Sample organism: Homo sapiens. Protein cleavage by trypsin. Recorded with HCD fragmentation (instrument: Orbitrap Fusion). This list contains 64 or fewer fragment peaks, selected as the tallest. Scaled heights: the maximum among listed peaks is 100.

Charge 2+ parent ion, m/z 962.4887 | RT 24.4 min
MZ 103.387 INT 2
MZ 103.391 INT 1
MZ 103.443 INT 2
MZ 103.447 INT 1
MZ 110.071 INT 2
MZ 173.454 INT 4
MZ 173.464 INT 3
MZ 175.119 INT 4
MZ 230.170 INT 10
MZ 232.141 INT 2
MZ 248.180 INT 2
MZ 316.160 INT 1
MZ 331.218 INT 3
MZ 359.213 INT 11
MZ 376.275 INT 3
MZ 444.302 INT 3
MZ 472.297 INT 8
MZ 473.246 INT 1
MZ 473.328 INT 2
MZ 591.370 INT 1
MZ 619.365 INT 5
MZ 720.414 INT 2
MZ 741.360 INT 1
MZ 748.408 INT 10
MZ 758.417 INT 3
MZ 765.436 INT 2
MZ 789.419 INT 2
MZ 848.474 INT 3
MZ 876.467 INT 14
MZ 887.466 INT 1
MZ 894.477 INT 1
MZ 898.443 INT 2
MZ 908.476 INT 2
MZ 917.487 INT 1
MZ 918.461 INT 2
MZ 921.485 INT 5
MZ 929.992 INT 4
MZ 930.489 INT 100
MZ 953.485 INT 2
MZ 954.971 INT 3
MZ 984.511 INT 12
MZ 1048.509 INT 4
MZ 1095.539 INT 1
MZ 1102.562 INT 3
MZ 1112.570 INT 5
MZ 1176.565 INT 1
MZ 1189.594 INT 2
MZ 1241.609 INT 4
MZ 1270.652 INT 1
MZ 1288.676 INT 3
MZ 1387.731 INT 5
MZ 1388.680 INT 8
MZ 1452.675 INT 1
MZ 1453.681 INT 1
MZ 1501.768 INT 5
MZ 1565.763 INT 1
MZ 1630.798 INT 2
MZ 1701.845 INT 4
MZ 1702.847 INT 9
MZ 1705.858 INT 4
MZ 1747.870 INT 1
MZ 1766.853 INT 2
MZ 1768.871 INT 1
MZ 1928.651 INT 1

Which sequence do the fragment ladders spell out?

A neutral mass of 1922.963 Da follows from the precursor at m/z 962.4887 with charge 2+.

y-ion ladder, read starting at the C-terminus, from H2O plus a proton (19.018):
y1 175.119: +156.101 = R
y 1048.509: +873.390 = a gap, left open
y 1176.565: +128.056 = Q
y 1452.675: +276.110 = a gap (could be E + F, in either order)
y 1565.763: +113.088 = L/I
How far from the last y ion to MH+? 358.21 = E with the terminal +229.16

b fragments, read from the N-terminus, starting with one proton (1.007):
b1 359.213: +358.206 = E with the terminal +229.16
b2 472.297: +113.084 = L/I
b3 619.365: +147.068 = F
b4 748.408: +129.043 = E
b5 876.467: +128.059 = Q
b7 1102.562: +226.095 = a gap (could be E + P, in either order)
b8 1189.594: +87.032 = S
b10 1387.731: +198.137 = a gap consistent with V + V
b11 1501.768: +114.037 = N
Subtract the last b ion from the whole peptide (MH+, less water): 404.19 = a gap, left open

Given the precursor mass, the b ion at 1501.768 and the y ion at 175.119 break bonds that are 248.09 apart: a gap (could be M(+15.99) + T, in either order)

These steps get as far as (tmt)-ELFEQ(226.095 Da)S(198.137 Da)N(248.09 Da)R, leaving the gaps open. Read L as L or I.

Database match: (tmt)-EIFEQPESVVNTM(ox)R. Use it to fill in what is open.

226.095: PE, 226.095 by calculation
198.137: VV, 198.137 by calculation
248.09: TM(ox), 248.083 by calculation
The whole peptide comes to 1922.961 Da, against 1922.963 measured.

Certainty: 0.99
Peak labels: 930.489 = parent-CH4SO++; 876.467 = b(5); 984.511 = y(9)-CH4SO; 359.213 = b(1); 230.170 = whole tag; 748.408 = b(4); 472.297 = b(2); 1388.680 = y(12)-CH4SO; 619.365 = b(3); 1112.570 = y(10)-CH4SO; 1501.768 = b(11); 1387.731 = b(10); 1241.609 = y(11)-CH4SO; 175.119 = y(1); 1048.509 = y(9); 444.302 = a(2); 331.218 = a(1); 1102.562 = b(7); 758.417 = y(7)-CH4SO; 848.474 = a(5); 1189.594 = b(8); 720.414 = a(4); 953.485 = parent-H2O++; 591.370 = a(3); 1176.565 = y(10); 1453.681 = y(12) isotope; 1452.675 = y(12); 1565.763 = y(13); 1270.652 = b(9)-H2O; 473.246 = y(4)-CH4SO